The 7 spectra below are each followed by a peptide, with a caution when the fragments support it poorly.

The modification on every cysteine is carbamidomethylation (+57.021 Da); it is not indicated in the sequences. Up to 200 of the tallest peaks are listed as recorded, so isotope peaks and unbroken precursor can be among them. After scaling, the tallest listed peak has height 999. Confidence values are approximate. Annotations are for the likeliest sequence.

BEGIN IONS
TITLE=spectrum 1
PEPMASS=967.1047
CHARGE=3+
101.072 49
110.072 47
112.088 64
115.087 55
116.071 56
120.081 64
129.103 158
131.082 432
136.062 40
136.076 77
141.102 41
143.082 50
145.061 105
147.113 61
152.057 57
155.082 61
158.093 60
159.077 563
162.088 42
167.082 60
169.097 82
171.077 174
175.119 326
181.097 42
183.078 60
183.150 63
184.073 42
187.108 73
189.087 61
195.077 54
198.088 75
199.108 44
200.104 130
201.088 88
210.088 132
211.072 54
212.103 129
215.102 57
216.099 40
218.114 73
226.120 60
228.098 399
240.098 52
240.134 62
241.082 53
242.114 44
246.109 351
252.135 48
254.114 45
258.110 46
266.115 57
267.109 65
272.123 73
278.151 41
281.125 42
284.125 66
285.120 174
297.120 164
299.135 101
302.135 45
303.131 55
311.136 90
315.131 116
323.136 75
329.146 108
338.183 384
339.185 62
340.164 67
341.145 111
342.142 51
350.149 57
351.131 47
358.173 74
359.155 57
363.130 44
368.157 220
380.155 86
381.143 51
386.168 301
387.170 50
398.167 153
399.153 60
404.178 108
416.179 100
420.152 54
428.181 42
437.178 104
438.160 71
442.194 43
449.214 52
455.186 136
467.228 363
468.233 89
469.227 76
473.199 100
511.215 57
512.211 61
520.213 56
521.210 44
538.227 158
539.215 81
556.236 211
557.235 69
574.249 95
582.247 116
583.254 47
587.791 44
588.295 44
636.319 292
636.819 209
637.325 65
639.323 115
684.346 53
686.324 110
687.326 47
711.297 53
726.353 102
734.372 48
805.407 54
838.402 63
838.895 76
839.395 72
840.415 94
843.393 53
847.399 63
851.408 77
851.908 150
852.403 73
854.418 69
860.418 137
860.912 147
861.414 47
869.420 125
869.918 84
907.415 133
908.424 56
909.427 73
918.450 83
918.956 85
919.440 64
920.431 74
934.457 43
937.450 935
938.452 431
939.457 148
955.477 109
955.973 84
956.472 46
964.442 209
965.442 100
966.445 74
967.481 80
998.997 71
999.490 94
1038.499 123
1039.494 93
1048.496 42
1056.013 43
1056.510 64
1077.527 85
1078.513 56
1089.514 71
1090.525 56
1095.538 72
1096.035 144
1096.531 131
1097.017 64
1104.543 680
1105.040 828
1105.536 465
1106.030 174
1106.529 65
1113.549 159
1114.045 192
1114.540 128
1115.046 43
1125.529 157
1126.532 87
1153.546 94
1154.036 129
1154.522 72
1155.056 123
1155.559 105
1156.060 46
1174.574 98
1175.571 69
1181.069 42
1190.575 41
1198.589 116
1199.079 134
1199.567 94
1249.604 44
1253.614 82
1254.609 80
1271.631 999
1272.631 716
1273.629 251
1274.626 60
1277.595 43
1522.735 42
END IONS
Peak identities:
mz,ion
1271.631,y11
1105.040,y21-H3PO4^2+ iso1
1272.631,y11 iso1
1104.543,y21-H3PO4^2+
159.077,b2
1105.536,y21-H3PO4^2+ iso2
131.082,a2
228.098,b3-H2O
338.183,y2
467.228,y3
246.109,b3
175.119,y1
386.168,b5-H2O
636.319,y11^2+
1273.629,y11 iso2
964.442,y8
636.819,y11^2+ iso1
285.120,b4-H2O
1106.030,y21-H3PO4^2+ iso3
171.077,internal-TS-H2O
907.415,y7
212.103,internal-PN
1155.056,y22-H3PO4^2+
1198.589,y23-H3PO4^2+
582.247,y4
955.477,y18-H3PO4^2+
404.178,b5
145.061,internal-SG
1155.559,y22-H3PO4^2+ iso1
299.135,internal-PNS
965.442,y8 iso1
473.199,b6-H2O
1174.574,y10
574.249,b7-H2O
999.490,y19-H3PO4^2+ iso1
1153.546,y21^2+
468.233,y3 iso1
918.956,b20-H3PO4^2+ iso1
1077.527,y9
955.973,y18-H3PO4^2+ iso1
918.450,b20-H3PO4^2+
169.097,internal-PA
1253.614,y11-H2O
1254.609,y11-H2O iso1
136.076,immonium Y
198.088,internal-ASG-H2O
966.445,p^3+
218.114,a3
909.427,y7 iso2
998.997,y19-H3PO4^2+
1175.571,y10 iso1
637.325,y11^2+ iso2
112.088,immonium R-NH3
1056.510,y20-H3PO4^2+ iso1
339.185,y2 iso1
189.087,internal-TS
155.082,internal-GP
1274.626,y11 iso3
158.093,y1-NH3
908.424,y7 iso1
303.131,b4
711.297,y5
449.214,y3-H2O
387.170,b5-H2O iso1
583.254,y4 iso1
956.472,y18-H3PO4^2+ iso2
1156.060,y22-H3PO4^2+ iso2
587.791,y10^2+
199.108,internal-TP
588.295,y10^2+ iso1
1056.013,y20-H3PO4^2+
1277.595,b14
181.097,internal-TP-H2O
1522.735,y14-H3PO4
281.125,internal-PNS-H2O
141.102,internal-PA-CO
216.099,internal-ASG
Candidate sequences:
* SASGTSTPNSGSSRPAT[+79.9663]PPLGPVEDEYR via the M+2 peak 60%
* SASGTSTPNSGSS[+79.9663]RPATPPLGPVEDEYR via the M+2 peak 20%
* SASGTSTPNSGS[+79.9663]SRPATPPLGPVEDEYR via the M+2 peak 15%
Observed mass: 2898.292 Da (M+2 peak)

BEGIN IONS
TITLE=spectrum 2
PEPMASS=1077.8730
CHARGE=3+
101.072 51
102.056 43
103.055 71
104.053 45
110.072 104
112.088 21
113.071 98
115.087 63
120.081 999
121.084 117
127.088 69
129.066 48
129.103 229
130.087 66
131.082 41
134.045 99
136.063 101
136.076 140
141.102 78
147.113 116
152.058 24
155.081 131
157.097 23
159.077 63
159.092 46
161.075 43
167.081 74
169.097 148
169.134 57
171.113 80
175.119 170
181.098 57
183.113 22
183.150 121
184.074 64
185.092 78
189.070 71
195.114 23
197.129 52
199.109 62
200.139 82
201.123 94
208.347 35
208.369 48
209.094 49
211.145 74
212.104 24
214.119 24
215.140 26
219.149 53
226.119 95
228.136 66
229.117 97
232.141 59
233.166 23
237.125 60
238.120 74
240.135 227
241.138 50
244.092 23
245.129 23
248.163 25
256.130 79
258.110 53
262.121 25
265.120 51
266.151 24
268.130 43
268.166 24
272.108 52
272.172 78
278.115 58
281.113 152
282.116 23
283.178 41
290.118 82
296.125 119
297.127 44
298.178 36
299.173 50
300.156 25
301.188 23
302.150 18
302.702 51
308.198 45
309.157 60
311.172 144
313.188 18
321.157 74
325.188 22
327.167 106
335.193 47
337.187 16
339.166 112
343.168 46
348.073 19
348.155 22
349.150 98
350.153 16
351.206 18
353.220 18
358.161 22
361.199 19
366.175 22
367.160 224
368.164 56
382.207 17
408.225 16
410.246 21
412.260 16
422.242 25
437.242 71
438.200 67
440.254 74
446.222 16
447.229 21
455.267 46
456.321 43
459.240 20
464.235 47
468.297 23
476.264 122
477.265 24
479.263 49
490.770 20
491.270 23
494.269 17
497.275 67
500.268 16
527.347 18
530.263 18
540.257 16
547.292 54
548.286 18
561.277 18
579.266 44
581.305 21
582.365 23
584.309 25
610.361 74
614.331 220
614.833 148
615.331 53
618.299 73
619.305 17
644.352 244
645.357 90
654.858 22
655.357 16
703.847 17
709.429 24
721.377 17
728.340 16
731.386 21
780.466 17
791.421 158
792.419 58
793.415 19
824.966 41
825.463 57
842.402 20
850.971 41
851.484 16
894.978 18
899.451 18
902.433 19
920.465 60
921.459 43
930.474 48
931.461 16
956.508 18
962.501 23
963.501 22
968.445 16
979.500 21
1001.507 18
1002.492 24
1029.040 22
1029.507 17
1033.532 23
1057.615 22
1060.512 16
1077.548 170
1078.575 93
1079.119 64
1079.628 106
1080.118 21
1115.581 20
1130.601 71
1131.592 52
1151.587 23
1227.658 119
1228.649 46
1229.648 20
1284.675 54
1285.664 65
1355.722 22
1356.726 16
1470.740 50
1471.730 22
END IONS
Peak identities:
mz,ion
120.081,immonium F
644.352,y6
240.135,internal-PAA
614.331,y11^2+
175.119,y1
791.421,y7
614.833,y11^2+ iso1
476.264,y4
1227.658,y11
121.084,immonium F iso1
327.167,b4
226.119,internal-AGP
645.357,y6 iso1
256.130,b3
185.092,b2
610.361,b7
167.081,b2-H2O
238.120,b3-H2O
440.254,b5
1130.601,y10
437.242,internal-PPIE
497.275,b6
228.136,a3
309.157,b4-H2O
920.465,y8
232.141,y2
792.419,y7 iso1
1284.675,y12
615.331,y11^2+ iso2
101.072,immonium Q
1470.740,y14
241.138,internal-PAA iso1
299.173,a4
479.263,b6-H2O
308.198,internal-PPI
102.056,immonium E
422.242,b5-H2O
300.156,internal-IDA
584.309,internal-PPIEF
709.429,b8
266.151,internal-PAP
477.265,y4 iso1
157.097,a2
244.092,internal-DAG
582.365,a7
1355.722,y13
112.088,immonium R-NH3
459.240,y4-NH3
361.199,y3-H2O
353.220,internal-PAAL
302.150,internal-PFG
313.188,internal-AALG
780.466,b9
1356.726,y13 iso1
Candidate sequences:
* SPAALGIVAQS[+79.9663]SNTGVNIDAGPPIEFPAPFGR via the M+1 peak 45%
* SPAALGIVAQSS[+79.9663]NTGVNIDAGPPIEFPAPFGR via the M+1 peak 30%
* SPAALGIVAQSSNT[+79.9663]GVNIDAGPPIEFPAPFGR via the M+1 peak 20%
Observed mass: 3230.597 Da (M+1 peak)

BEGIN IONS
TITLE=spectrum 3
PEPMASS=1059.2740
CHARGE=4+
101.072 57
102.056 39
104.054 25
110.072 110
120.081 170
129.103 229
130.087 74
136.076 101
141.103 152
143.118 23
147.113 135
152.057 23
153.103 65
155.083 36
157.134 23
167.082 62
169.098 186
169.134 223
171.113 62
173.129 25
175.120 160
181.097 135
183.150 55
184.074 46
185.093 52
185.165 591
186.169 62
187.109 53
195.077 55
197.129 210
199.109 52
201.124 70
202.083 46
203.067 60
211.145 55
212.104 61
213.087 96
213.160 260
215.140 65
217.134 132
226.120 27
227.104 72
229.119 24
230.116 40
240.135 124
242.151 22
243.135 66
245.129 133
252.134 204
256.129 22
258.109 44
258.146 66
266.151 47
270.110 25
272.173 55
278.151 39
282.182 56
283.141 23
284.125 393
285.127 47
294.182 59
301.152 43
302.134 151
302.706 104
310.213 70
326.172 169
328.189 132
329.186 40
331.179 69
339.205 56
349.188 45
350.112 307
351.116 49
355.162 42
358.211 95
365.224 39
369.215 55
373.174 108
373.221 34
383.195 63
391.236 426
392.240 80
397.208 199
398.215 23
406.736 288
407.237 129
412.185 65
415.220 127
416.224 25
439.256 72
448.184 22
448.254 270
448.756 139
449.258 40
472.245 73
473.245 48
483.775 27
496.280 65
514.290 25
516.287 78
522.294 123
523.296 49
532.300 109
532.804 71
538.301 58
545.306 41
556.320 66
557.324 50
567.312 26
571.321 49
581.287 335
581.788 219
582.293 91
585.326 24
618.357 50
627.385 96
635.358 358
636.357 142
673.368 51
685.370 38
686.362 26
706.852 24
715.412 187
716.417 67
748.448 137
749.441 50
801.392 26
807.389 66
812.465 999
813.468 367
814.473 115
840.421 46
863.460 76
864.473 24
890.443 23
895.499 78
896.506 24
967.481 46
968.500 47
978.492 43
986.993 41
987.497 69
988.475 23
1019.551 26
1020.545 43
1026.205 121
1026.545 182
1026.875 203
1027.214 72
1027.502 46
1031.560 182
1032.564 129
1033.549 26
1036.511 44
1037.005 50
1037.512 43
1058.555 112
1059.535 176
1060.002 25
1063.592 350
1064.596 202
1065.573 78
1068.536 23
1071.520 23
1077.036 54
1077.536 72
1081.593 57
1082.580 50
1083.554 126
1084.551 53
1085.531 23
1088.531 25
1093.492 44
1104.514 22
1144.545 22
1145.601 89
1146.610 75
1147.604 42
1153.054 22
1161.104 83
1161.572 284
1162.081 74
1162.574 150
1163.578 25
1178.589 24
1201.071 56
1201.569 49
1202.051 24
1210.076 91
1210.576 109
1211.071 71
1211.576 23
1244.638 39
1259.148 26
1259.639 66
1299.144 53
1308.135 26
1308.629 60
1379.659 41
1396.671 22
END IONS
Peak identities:
mz,ion
812.465,y8
813.468,y8 iso1
1063.592,y11-H3PO4
581.287,y11^2+
350.112,internal-APT[+79.9663]
406.736,y8^2+
1161.572,y11
448.254,y9-H3PO4^2+
581.788,y11^2+ iso1
1064.596,y11-H3PO4 iso1
715.412,y7
120.081,immonium F
175.120,y1
1162.574,y11 iso1
448.756,y9-H3PO4^2+ iso1
328.189,internal-VDL
407.237,y8^2+ iso1
1083.554,b9
240.135,b2-H2O
814.473,y8 iso2
110.072,immonium H
532.300,y11-H3PO4^2+
1210.576,b22^2+ iso1
358.211,y7^2+
582.293,y11^2+ iso2
1210.076,b22^2+
895.499,y9-H3PO4
472.245,b4
439.256,internal-PVIE
1077.536,b20-H3PO4^2+ iso1
532.804,y11-H3PO4^2+ iso1
1211.071,b22^2+ iso2
310.213,internal-PVI
987.497,b18^2+ iso1
716.417,y7 iso1
258.146,b2
1259.639,b24-H3PO4^2+ iso1
1308.629,b24^2+ iso1
339.205,b3-H2O
1201.071,b22-H2O^2+
282.182,internal-PAI
369.215,internal-PAIS
1077.036,b20-H3PO4^2+
1084.551,b9 iso1
1299.144,b24-H2O^2+
618.357,y6
1201.569,b22-H2O^2+ iso1
351.116,internal-APT[+79.9663] iso1
473.245,b4 iso1
266.151,internal-PAP
978.492,b18-NH3^2+
1379.659,b12-NH3
986.993,b18^2+
449.258,y9-H3PO4^2+ iso2
102.056,a1
483.775,y10-H3PO4^2+
1259.148,b24-H3PO4^2+
567.312,b5-H2O
1308.135,b24^2+
1163.578,y11 iso2
896.506,y9-H3PO4 iso1
585.326,b5
1211.576,b22^2+ iso3
1396.671,b12
1144.545,y11-NH3
256.129,internal-PAS
Candidate sequences:
* EKVDLFVHDPSEPAISHAPT[+79.9663]PAPVIETIPAT[+79.9663]PPASSVVR via the M+2 peak 35%
* EKVDLFVHDPS[+79.9663]EPAISHAPTPAPVIETIPAT[+79.9663]PPASSVVR via the M+2 peak 30%
* EKVDLFVHDPSEPAIS[+79.9663]HAPTPAPVIETIPAT[+79.9663]PPASSVVR via the M+2 peak 20%
Observed mass: 4233.067 Da (M+2 peak)

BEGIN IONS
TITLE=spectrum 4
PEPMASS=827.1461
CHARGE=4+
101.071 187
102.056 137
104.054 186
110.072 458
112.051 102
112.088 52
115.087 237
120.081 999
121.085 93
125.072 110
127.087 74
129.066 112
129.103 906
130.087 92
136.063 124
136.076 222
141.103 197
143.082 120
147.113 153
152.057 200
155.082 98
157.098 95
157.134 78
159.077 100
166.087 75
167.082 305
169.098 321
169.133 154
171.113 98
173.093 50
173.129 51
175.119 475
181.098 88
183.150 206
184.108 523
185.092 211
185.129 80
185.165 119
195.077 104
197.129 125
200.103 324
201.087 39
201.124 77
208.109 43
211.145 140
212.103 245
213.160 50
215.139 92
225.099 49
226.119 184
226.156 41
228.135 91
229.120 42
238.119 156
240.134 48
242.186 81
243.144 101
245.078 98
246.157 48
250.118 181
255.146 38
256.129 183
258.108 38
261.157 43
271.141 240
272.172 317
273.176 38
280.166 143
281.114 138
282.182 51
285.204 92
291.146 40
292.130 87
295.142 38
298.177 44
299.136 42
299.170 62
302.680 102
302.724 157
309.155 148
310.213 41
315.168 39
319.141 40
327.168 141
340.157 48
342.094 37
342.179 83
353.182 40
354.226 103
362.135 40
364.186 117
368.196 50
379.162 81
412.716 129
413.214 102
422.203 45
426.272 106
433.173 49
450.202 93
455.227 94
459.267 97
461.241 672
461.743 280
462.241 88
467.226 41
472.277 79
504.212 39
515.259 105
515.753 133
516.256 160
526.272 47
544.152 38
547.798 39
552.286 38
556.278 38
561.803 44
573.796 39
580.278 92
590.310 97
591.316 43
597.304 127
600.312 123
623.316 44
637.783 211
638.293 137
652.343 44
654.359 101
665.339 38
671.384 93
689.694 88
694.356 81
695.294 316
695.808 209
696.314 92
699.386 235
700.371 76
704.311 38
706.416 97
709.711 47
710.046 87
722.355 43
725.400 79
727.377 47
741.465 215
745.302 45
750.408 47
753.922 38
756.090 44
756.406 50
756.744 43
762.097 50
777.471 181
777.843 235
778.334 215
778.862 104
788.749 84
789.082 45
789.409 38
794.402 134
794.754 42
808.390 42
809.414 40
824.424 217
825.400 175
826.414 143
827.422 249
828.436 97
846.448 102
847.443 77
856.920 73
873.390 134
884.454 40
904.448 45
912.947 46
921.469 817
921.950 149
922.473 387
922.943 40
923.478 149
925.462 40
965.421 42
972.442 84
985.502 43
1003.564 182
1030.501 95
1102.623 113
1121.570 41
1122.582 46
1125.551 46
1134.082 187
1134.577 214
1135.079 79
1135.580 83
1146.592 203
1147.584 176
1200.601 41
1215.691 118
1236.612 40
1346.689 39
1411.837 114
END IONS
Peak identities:
mz,ion
921.469,y8
461.241,y8^2+
184.108,a2
175.119,y1
110.072,immonium H
922.473,y8 iso1
461.743,y8^2+ iso1
212.103,b2
271.141,internal-AAQ
136.076,immonium Y
824.424,y7
1134.577,y20-H3PO4^2+ iso1
1146.592,y10
1134.082,y20-H3PO4^2+
101.071,immonium Q
104.054,immonium M
256.129,internal-PSA
238.119,internal-PSA-H2O
923.478,y8 iso2
309.155,b3
280.166,internal-PSL-H2O
327.168,internal-PSAA
412.716,y7^2+
364.186,y6^2+
426.272,internal-PSLK
195.077,b2-NH3
413.214,y7^2+ iso1
459.267,y4
590.310,y5
1030.501,b20-H3PO4^2+
455.227,internal-PSAAQ
450.202,b5-NH3
462.241,y8^2+ iso2
292.130,b3-NH3
342.179,internal-AAQA
1135.580,y20-H3PO4^2+ iso3
379.162,b4-NH3
1135.079,y20-H3PO4^2+ iso2
112.088,immonium R-NH3
246.157,y2
727.377,y6
1125.551,y19-H2O^2+
904.448,y8-NH3
298.177,internal-PSL
985.502,y17-H3PO4^2+
591.316,y5 iso1
808.390,b9
467.226,b5
1236.612,b13
291.146,b3-H2O
353.182,internal-PPSA
573.796,y10^2+
1346.689,b14-H2O
Candidate sequences:
* NPPSAAQAAMPSLKPYHTQS[+79.9663]PQPPHMNVAR via the M+2 peak 65%
* NPPSAAQAAMPS[+79.9663]LKPYHTQSPQPPHMNVAR via the M+2 peak 15%
* NPPSAAQAAMPSLKPYHT[+79.9663]QSPQPPHMNVAR via the M+2 peak 10%
Observed mass: 3304.555 Da (M+2 peak)

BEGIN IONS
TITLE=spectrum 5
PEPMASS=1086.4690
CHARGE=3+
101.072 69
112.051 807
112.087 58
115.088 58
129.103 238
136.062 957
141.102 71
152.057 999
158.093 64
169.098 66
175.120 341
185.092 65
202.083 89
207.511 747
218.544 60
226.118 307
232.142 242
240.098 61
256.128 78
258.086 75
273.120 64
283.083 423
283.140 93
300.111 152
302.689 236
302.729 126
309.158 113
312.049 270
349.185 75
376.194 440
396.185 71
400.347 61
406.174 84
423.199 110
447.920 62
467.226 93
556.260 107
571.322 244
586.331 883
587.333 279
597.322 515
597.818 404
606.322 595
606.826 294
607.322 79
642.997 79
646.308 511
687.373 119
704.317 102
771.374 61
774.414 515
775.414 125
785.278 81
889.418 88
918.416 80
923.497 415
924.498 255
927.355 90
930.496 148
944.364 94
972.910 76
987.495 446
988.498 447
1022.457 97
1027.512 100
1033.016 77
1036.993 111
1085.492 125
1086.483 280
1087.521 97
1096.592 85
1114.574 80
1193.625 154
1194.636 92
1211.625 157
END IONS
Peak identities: none
Candidate sequences: none found
Observed mass: 3256.385 Da

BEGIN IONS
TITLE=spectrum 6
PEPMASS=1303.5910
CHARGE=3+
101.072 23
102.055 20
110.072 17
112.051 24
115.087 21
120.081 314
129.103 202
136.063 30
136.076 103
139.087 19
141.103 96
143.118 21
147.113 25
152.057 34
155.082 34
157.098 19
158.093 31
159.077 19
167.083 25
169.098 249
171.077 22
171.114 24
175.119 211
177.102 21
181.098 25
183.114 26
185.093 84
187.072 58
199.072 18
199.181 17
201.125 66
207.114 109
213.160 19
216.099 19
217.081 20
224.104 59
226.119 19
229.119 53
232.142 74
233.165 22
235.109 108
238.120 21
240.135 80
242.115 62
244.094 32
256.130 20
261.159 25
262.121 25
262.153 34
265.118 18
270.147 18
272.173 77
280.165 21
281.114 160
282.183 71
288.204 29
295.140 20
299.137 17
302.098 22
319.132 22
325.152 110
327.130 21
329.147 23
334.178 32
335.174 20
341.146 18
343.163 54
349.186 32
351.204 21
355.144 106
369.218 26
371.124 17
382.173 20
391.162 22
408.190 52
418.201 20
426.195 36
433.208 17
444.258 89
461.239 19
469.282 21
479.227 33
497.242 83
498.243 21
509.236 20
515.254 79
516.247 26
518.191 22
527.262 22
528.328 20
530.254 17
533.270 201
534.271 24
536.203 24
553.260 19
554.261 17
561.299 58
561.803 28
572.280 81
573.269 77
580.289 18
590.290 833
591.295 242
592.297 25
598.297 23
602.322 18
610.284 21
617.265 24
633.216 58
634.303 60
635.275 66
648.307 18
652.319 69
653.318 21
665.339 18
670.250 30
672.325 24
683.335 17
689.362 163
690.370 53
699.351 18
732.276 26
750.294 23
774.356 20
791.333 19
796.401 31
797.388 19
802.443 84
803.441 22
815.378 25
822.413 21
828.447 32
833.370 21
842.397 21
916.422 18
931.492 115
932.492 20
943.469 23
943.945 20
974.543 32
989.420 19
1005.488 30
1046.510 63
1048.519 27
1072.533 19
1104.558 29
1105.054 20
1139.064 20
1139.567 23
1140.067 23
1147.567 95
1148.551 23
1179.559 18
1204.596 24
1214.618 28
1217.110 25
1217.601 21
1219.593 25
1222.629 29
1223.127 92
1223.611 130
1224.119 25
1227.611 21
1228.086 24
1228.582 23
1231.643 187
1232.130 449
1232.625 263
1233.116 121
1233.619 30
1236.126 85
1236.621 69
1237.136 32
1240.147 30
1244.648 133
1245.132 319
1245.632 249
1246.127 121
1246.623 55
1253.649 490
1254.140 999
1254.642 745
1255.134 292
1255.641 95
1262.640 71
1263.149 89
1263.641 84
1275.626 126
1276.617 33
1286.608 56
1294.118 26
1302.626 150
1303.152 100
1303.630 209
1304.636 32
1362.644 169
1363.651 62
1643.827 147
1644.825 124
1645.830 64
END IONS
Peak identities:
mz,ion
590.290,y6
120.081,immonium F
591.295,y6 iso1
175.119,y1
533.270,y5
1362.644,y14
689.362,y7
1643.827,y17
1275.626,y13
1644.825,y17 iso1
931.492,y9
207.114,a2
235.109,b2
136.076,immonium Y
1147.567,y11
802.443,y8
572.280,y6-H2O
240.135,internal-APA
515.254,y5-H2O
573.269,y6-NH3
282.183,internal-PAL
635.275,b6
1645.830,y17 iso2
1046.510,y10
242.115,internal-PSG
1363.651,y14 iso1
224.104,internal-PSG-H2O
343.163,internal-TPSG
690.370,y7 iso1
262.153,y2
349.186,y3
334.178,b3
158.093,y1-NH3
516.247,y5-NH3
369.218,internal-PALS
592.297,y6 iso2
617.265,b6-H2O
672.325,y7-NH3
534.271,y5 iso1
329.147,internal-GPSS
302.098,internal-DGE
803.441,y8 iso1
822.413,y17^2+
102.055,immonium E
418.201,y4-H2O
932.492,y9 iso1
216.099,internal-SGA
989.420,b10-H3PO4
461.239,internal-PTVY
341.146,internal-GEPG
270.147,internal-TAP
Candidate sequences:
* SFVDGEPGMS[+79.9663]PTVYTTPSGTTAPALSGATDELVGPSSSR via the M+2 peak 50%
* SFVDGEPGMSPTVYTT[+79.9663]PSGTTAPALSGATDELVGPSSSR via the M+2 peak 15%
* SFVDGEPGMSPTVYT[+79.9663]TPSGTTAPALSGATDELVGPSSSR via the M+2 peak 5%
* SFVDGEPGMSPT[+79.9663]VYTTPSGTTAPALSGATDELVGPSSSR via the M+2 peak 5%
* none of these 25%
Observed mass: 3907.751 Da (M+2 peak)

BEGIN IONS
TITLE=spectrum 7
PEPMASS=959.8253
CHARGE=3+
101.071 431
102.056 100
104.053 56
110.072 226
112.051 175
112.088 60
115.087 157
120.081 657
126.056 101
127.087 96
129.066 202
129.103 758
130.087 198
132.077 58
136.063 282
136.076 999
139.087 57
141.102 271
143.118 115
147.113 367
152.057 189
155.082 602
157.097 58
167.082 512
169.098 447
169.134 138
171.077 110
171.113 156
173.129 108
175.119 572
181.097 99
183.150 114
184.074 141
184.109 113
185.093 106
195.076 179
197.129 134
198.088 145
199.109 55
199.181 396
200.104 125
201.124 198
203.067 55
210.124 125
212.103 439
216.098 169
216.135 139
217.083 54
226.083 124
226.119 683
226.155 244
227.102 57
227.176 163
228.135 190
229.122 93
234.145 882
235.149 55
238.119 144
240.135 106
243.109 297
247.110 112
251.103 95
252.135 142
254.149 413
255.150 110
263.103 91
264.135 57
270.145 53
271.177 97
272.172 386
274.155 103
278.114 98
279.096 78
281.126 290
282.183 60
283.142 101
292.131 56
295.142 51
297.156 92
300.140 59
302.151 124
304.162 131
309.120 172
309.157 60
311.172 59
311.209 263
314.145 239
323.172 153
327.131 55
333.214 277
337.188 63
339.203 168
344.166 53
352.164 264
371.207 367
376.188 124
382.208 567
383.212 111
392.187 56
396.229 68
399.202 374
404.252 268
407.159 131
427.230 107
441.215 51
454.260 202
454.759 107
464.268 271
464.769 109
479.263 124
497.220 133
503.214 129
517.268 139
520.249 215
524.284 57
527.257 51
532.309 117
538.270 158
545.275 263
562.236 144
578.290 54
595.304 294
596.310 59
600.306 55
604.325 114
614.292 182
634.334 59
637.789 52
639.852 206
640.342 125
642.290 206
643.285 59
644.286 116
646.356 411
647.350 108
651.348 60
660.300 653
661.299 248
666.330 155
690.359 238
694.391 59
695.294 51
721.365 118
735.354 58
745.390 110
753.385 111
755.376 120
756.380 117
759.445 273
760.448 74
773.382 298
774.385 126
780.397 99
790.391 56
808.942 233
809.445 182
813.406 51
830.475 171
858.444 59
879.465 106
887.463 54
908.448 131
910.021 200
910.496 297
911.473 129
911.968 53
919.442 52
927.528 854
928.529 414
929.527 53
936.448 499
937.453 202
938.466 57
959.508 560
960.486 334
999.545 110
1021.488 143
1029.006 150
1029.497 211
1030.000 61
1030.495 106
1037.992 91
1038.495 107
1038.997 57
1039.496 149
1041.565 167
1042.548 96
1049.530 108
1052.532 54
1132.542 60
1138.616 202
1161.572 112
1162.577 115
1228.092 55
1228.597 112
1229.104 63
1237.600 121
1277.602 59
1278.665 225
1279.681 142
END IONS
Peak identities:
mz,ion
136.076,immonium Y
234.145,y2
927.528,y9
129.103,y1-H2O
226.119,internal-PAG
660.300,internal-PGVQYD
382.208,internal-PGVQ
101.071,immonium Q
928.529,y9 iso1
254.149,internal-PGV
646.356,y6
199.181,a2
147.113,y1
910.496,y9-NH3
333.214,y3
759.445,y7
464.268,y9^2+
404.252,y4
545.275,internal-PGVQY
661.299,internal-PGVQYD iso1
314.145,internal-NQA
808.942,y17-H3PO4^2+
639.852,y13-H3PO4^2+
1138.616,y11
130.087,y1-NH3
809.445,y17-H3PO4^2+ iso1
830.475,y8
339.203,internal-PAGI
1041.565,y10
227.176,b2
216.135,y2-H2O
407.159,internal-QYD
532.309,y5
604.325,y12-H3PO4^2+
383.212,internal-PGVQ iso1
255.150,internal-PGV iso1
999.545,b9
464.769,y9^2+ iso1
427.230,internal-ALNQ
283.142,internal-NPA
760.448,y7 iso1
309.157,internal-PNP
282.183,internal-PAL
524.284,internal-PALNQ
235.149,y2 iso1
929.527,y9 iso2
Candidate sequences:
* LLPGVQYDIYPAGIAS[+79.9663]PNPALNQAVSK via the M+1 peak 99%
Mods: phosphorylation on S16
Calculated monoisotopic mass: 2875.4521 Da
Backbone bonds with an ion: 13 of 26
Observed mass: 2876.454 Da (M+1 peak)

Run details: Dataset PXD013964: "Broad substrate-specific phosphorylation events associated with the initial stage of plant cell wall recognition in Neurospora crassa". The sample analysed here came from Neurospora crassa. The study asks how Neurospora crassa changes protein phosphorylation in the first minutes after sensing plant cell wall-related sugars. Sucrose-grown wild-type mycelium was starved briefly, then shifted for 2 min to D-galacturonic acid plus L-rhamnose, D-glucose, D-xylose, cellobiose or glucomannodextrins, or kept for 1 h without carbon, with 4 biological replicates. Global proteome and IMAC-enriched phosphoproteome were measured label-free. Mycelia lysed, reduced, alkylated, trypsin digested, C18 desalted; 200 µg peptides enriched for phosphopeptides by Fe3+-NTA IMAC; label-free LC-MS/MS on Q Exactive (HF) for global and phospho-proteome. Cleavage enzyme: trypsin.